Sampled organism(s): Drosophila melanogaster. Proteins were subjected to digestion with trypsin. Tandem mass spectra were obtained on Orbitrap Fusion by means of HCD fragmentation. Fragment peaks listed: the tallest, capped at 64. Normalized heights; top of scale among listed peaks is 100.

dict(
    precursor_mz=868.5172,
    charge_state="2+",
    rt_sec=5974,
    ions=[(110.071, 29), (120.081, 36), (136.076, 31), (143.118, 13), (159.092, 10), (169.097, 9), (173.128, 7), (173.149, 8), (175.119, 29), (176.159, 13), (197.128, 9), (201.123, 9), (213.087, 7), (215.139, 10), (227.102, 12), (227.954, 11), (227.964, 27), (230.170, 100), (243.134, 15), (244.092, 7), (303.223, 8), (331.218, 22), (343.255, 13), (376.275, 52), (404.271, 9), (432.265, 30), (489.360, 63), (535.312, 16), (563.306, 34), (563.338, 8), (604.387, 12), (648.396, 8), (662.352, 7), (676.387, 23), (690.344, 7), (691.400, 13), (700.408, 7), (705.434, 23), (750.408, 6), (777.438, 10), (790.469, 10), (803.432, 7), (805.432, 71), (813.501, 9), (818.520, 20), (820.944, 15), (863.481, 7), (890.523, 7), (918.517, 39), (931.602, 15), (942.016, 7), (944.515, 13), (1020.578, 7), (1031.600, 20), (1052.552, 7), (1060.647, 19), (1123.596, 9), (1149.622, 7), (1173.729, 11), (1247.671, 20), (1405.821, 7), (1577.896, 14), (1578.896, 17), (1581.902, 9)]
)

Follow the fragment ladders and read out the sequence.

Precursor m/z 868.5172 at 2+ works out to 1735.020 Da neutral mass.

y series, C-terminal end first, starting from the mass of water plus a proton (19.018):
y1 376.275: +357.257 = K(+229.16)
y2 489.360: +113.085 = L/I
y3 604.387: +115.027 = D
y4 705.434: +101.047 = T
y5 818.520: +113.086 = L/I
y6 931.602: +113.082 = L/I
y7 1060.647: +129.045 = E
y8 1173.729: +113.082 = L/I
y10 1405.821: +232.092 = a gap consistent with M + T
From: last y ion; to: whole peptide (MH+); difference: 330.21 = T with the terminal +229.16

b series read N-terminus first; origin at a proton (1.007):
b1 331.218: +330.211 = T with the terminal +229.16
b2 432.265: +101.047 = T
b3 563.306: +131.041 = M
b4 676.387: +113.081 = L/I
b5 805.432: +129.045 = E
b6 918.517: +113.085 = L/I
b7 1031.600: +113.083 = L/I
b9 1247.671: +216.071 = a gap consistent with D + T, or E + S
Going from the last b ion to the whole peptide (MH+ minus water): 470.35 = a gap consistent with K(+229.16) + L/I

The peptide in the match is (+229.16)-TTMIELITDLK(+229.16), at 1735.021 Da by calculation. The masses do not tell L from I, so that choice is not read from the ladders.

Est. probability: 0.99
Peak assignments: 230.17 is tag ion; 805.43 is b5; 489.36 is y2; 376.28 is y1; 918.52 is b6; 563.31 is b3; 432.27 is b2; 705.43 is y4; 676.39 is b4; 331.22 is b1; 1031.60 is b7; 818.52 is y5; 1247.67 is b9; 1060.65 is y7; 535.31 is a3; 931.60 is y6; 243.13 is internal IE; 604.39 is y3; 1173.73 is y8; 777.44 is a5; 215.14 is internal IT; 197.13 is internal IT-H2O; 404.27 is a2; 648.40 is a4; 303.22 is a1; 1405.82 is y10; 890.52 is a6